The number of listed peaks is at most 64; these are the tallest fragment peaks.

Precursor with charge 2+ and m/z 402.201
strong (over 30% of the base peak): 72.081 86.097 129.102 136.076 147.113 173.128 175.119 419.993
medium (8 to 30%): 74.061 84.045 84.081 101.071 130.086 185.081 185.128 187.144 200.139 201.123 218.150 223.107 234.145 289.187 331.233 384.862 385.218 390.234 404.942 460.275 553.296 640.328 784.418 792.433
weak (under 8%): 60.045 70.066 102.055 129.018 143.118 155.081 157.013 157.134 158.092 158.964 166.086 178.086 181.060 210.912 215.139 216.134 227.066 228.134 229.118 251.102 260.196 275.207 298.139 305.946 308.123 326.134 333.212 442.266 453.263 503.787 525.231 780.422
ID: YSYGVSK
Probability correct: 99%
Modified residues: none
Formula: C37H54N8O12
Intensity explained: 42%
Bonds covered: 6 of 6
Protein: Uncharacterized protein (NVIE_010770, A0A060HF91)
Protein positions: 326-332
Taxon: Nitrososphaera viennensis
Fragment annotation:
147.113  y(1)
234.145  y(2)
333.212  y(3)
390.234  y(4)
553.296  y(5)
640.328  y(6)
251.102  b(2)
129.102  y(1)-18
130.086  y(1)-17
216.134  y(2)-18
223.107  a(2)
308.123  int SYG
60.045  immonium S
72.081  immonium V
84.081  immonium K-17
136.076  immonium Y

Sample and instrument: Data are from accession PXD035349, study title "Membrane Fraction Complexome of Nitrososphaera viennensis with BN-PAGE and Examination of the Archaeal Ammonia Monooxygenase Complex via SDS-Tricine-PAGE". The sample under study is from Nitrososphaera viennensis EN76. Membrane fractions were isolated by ultracentrifugation, solubilised with DDM and separated by 3-12% BN-PAGE or 15% SDS-Tricine-PAGE. Gel bands were reduced, alkylated and digested with trypsin, chymotrypsin or GluC, then desalted on C18 StageTips. Analysis by nanoLC-MS/MS on a Q Exactive HF-X with HCD. The sample: strain: EN76; material: membrane fraction; medium: freshwater medium with ammonium chloride and pyruvate; setting: continuous bioreactor culture; extract: n-dodecyl-beta-D-maltoside solubilised membrane proteins, gel bands. Enzyme: trypsin. Note that fragments of known charge are reported as if singly charged.